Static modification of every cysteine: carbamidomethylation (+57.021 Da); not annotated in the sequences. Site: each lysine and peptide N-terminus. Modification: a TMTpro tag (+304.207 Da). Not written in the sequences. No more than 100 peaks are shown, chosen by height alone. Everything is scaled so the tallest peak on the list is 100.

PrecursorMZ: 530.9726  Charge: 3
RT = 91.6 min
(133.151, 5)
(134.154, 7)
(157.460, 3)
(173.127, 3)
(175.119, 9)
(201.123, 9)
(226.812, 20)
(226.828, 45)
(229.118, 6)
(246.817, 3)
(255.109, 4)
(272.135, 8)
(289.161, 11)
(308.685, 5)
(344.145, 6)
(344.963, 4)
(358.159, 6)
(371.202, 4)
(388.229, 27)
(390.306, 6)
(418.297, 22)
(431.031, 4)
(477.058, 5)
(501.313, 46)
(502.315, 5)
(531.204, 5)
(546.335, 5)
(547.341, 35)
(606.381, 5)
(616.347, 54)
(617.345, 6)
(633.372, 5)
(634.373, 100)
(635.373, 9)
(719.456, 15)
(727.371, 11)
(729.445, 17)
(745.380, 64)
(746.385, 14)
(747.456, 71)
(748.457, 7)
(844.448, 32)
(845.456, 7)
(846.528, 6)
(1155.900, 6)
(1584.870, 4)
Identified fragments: 175.119 = y1 +R, 289.161 = y2 +N, 388.229 = y3 +V, 501.313 = y4 +L, 745.380 = y6 +ED, 844.448 = y7 +V, 418.297 = b1 +L, 547.341 = b2 +E, 634.373 = b3 +S, 747.456 = b4 +L, 846.528 = b5 +V, 272.135 = y2-NH3, 371.202 = y3-NH3, 727.371 = y6-H2O, 729.445 = b4-H2O, 390.306 = a1, 606.381 = a3, 719.456 = a4, 173.127 = internal SL-CO, 201.123 = internal SL, 229.118 = internal VE, 344.145 = internal VED, 358.159 = internal EDL, 133.151 = reporter ion, 134.154 = reporter ion, 502.315 = y4 13C, 635.373 = b3 13C, 746.385 = y6 13C, 748.457 = b4 13C, 845.456 = y7 13C
Assignment: LESLVEDLVNR
ID confidence: confident, 99%
Modified residues: only the fixed ones | Elemental formula: C63[13C]7H120N16[15N]2O23 | Calculated mass: 1589.8949 Da | Cleavages seen: 9 of 10 | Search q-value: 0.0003 | Observed mass: 1589.896 Da

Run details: Proteins were proteolysed with trypsin. Mass spectrometer: Orbitrap Fusion Lumos.